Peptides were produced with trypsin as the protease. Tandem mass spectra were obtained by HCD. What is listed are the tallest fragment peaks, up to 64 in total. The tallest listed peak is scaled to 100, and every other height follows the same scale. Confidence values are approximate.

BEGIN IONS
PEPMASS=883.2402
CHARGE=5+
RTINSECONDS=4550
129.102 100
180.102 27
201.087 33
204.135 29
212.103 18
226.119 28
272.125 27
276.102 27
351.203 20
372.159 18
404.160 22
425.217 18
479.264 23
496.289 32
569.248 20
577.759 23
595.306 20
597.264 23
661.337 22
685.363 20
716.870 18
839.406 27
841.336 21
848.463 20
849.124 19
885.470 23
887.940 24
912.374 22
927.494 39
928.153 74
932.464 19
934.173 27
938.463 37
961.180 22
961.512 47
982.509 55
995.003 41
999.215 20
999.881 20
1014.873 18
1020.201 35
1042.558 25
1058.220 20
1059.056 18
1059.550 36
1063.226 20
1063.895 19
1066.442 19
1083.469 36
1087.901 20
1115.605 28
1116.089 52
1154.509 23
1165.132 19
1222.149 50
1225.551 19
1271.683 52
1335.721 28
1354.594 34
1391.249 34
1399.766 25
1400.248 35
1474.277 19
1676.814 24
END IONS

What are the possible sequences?
KNPGVGNGDDEAAELM[+15.9949]QQVNVLKLTVEDLEKERDFYFGK
How sure: 99%
Lower-ranked matches: none

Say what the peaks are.
129.102  y1-H2O+
201.087  internal-EA
204.135  y2+
212.103  internal-NP
226.119  b2-NH3+
272.125  internal-EAA
276.102  internal-M[+15.9949]Q
351.203  y3+
404.160  internal-M[+15.9949]QQ
425.217  internal-PGVGN
479.264  b5-NH3+
496.289  b5+
569.248  b12-NH3++
577.759  b12++
595.306  y9++
661.337  y5+
839.406  b9+
887.940  y14++
932.464  y7+
938.463  y15++
982.509  y24+++
995.003  y16++
1020.201  y25+++
1059.056  y17++
1059.550  y17++ isotope
1063.226  y26+++
1066.442  b11-NH3+
1083.469  b11+
1115.605  y18++
1154.509  b12+
1165.132  y19++
1222.149  y20++
1225.551  b13+
1271.683  y21++
1335.721  y22++
1354.594  b14+
1391.249  y23-NH3++